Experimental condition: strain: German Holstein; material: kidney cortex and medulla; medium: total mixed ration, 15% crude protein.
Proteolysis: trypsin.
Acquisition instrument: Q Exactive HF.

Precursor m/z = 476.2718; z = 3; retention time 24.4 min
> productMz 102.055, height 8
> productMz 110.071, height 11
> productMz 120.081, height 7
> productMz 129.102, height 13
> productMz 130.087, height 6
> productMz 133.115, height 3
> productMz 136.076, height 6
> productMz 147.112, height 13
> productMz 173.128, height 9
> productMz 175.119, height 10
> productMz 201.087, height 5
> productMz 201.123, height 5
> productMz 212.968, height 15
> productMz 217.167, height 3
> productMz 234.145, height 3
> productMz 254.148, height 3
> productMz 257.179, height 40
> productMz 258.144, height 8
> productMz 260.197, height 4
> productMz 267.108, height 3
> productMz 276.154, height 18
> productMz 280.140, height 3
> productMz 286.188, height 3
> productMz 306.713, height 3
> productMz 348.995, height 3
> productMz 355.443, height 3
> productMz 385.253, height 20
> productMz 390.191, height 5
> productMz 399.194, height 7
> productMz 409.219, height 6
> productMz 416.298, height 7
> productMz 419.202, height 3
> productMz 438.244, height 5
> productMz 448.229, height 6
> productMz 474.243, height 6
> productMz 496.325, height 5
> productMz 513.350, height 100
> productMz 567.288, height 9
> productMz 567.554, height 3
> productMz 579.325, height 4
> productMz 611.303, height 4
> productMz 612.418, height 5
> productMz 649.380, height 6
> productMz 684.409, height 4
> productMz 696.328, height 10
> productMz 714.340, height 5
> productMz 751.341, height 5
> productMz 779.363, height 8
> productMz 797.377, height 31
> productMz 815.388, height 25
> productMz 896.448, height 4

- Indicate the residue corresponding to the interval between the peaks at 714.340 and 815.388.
  The peaks are 101.048 apart, matching threonine (T) with residue mass 101.048.

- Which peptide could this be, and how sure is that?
  EGIREETVPLRK 99%

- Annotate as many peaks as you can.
  102.055 -> a1 | 129.102 -> y1-H2O | 130.087 -> y1-NH3 | 147.112 -> y1 | 173.128 -> internal TV-CO | 201.123 -> internal TV | 257.179 -> y4^2+ | 286.188 -> y2-NH3 | 306.713 -> y5^2+ | 399.194 -> b7-H2O^2+ | 416.298 -> y3 | 438.244 -> b4-H2O | 496.325 -> y4-NH3 | 513.350 -> y4 | 567.288 -> b5-H2O | 612.418 -> y5 | 649.380 -> y11^2+ | 696.328 -> b6-H2O | 714.340 -> b6 | 797.377 -> b7-H2O | 815.388 -> b7 | 896.448 -> b8-H2O

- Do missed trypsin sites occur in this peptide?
  Yes, 2: after R4 and R11.